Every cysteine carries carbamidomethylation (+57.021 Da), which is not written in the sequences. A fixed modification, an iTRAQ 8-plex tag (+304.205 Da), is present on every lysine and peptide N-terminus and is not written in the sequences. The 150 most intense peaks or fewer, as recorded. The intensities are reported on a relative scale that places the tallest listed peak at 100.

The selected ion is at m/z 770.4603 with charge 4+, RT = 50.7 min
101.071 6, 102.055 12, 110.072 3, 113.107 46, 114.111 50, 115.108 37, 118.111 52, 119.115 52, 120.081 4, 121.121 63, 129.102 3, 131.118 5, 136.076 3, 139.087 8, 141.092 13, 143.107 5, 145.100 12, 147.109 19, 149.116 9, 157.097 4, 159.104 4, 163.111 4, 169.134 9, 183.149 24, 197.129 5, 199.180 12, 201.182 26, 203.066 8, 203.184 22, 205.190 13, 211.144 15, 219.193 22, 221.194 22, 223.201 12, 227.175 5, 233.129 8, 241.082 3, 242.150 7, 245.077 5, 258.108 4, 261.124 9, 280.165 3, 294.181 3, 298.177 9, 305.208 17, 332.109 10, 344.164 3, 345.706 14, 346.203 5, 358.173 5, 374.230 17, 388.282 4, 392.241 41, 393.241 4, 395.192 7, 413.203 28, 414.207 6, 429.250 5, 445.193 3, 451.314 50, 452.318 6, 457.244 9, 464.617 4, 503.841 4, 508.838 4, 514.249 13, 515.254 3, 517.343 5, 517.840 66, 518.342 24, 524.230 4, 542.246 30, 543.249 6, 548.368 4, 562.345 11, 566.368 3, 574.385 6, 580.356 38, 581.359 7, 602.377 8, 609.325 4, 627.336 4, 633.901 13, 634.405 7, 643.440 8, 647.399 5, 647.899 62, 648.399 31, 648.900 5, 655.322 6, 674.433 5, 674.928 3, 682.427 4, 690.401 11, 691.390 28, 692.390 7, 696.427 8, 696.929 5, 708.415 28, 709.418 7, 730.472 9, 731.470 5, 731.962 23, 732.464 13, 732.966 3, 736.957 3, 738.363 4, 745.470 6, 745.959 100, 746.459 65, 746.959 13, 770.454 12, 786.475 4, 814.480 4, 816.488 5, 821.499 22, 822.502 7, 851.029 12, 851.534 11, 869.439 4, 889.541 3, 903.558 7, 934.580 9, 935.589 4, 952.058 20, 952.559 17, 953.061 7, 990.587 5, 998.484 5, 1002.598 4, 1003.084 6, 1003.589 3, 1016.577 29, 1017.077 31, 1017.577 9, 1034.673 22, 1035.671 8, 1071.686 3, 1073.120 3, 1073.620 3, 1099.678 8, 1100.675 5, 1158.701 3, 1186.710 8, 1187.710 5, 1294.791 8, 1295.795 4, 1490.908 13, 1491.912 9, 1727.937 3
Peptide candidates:
- SPLKPYPVPISDEILIQEK	near certain
PTMs: only the fixed ones
Elemental formula: C122[13C]21H236N31[15N]3O39
Monoisotopic mass: 3077.8145 Da
Precursor error: -0.8 ppm
Matched intensity: 75%
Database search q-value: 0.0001
Precursor neutral mass: 3077.812 Da
What each peak is:
101.071	imm. Q
102.055	imm. E
113.107	tag reporter
114.111	tag reporter
115.108	tag reporter
118.111	tag reporter
119.115	tag reporter
121.121	tag reporter
136.076	imm. Y
169.134	int. PV-CO
183.149	int. PL-CO
197.129	int. PV
199.180	int. IL-CO
203.066	int. SD
211.144	int. PL
227.175	int. IL
242.150	int. IQ
245.077	int. DE
258.108	int. QE
261.124	int. PY
294.181	int. PVP
305.208	intact tag
332.109	int. SDE
345.706	y3-H2O 2+
358.173	int. PYP
392.241	b1
393.241	b1 M+1
413.203	int. PISD
414.207	int. PISD M+1
445.193	int. ISDE
451.314	y1
452.318	y1 M+1
457.244	int. PYPV
508.838	b4-H2O 2+
517.840	b4 2+
518.342	b4 2+ M+1
542.246	int. PISDE
543.249	int. PISDE M+1
562.345	y2-H2O
566.368	b5 2+
574.385	a3
580.356	y2
581.359	y2 M+1
602.377	b3
609.325	int. PVPISD
643.440	int. PLK
647.899	b6 2+
648.399	b6 2+ M+1
648.900	b6 2+ M+2
655.322	int. PISDEI
690.401	y3-H2O
691.390	y3-NH3
692.390	y3-NH3 M+1
696.427	b7 2+
696.929	b7 2+ M+1
708.415	y3
709.418	y3 M+1
736.957	b8-H2O 2+
745.959	b8 2+
746.459	b8 2+ M+1
746.959	b8 2+ M+2
770.454	precursor 4+
821.499	y4
822.502	y4 M+1
851.029	b10 2+
851.534	b10 2+ M+1
903.558	int. PLKPY
934.580	y5
935.589	y5 M+1
952.058	b12 2+
952.559	b12 2+ M+1
953.061	b12 2+ M+2
1016.577	b13 2+
1017.077	b13 2+ M+1
1017.577	b13 2+ M+2
1034.673	b4
1035.671	b4 M+1
1073.120	b14 2+
1073.620	b14 2+ M+1
1158.701	y7-H2O
1294.791	b6
1295.795	b6 M+1
1490.908	b8
1491.912	b8 M+1

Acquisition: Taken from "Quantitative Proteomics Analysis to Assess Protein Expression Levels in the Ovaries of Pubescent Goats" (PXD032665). The sample derives from Capra hircus. Recorded for this sample: strain: Anhui white goat; material: ovary; itraq mix: prepubertal and pubertal ovaries. The proteins underwent trypsin digestion. Acquisition instrument: Q Exactive HF.